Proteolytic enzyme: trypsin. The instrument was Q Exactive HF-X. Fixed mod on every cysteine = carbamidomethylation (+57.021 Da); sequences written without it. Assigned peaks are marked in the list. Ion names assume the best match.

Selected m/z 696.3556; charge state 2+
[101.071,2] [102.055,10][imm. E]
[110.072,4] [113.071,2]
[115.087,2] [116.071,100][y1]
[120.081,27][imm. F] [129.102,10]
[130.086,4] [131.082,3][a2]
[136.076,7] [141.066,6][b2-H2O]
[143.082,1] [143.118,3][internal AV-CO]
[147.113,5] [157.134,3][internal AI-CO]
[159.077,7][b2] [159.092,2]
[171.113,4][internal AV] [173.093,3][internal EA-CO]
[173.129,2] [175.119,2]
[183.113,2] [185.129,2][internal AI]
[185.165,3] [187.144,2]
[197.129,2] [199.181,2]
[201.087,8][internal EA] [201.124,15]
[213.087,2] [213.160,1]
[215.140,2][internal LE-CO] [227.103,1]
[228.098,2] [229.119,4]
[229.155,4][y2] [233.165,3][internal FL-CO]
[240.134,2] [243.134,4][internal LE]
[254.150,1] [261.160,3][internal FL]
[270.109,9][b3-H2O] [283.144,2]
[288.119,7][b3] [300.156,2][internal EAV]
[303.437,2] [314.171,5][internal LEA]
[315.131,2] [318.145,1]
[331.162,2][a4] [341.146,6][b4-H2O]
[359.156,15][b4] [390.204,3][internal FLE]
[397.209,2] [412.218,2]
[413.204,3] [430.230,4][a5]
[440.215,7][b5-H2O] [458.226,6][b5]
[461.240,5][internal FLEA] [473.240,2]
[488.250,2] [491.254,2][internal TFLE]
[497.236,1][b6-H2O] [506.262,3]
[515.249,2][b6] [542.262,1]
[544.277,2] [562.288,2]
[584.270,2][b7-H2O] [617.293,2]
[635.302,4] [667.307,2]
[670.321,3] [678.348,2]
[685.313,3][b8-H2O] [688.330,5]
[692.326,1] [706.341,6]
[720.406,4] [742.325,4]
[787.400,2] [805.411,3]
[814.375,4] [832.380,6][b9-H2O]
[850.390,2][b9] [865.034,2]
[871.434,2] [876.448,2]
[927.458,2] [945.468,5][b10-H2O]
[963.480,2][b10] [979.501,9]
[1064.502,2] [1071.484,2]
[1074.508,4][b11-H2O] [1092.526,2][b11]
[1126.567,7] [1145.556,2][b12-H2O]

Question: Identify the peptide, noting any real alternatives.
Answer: GTEAVGSTFLEAIP
How sure: 99%

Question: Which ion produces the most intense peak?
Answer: What appears at m/z 116.071 is y1, namely the last residue (P), charge 1+.

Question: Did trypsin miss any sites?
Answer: No, none.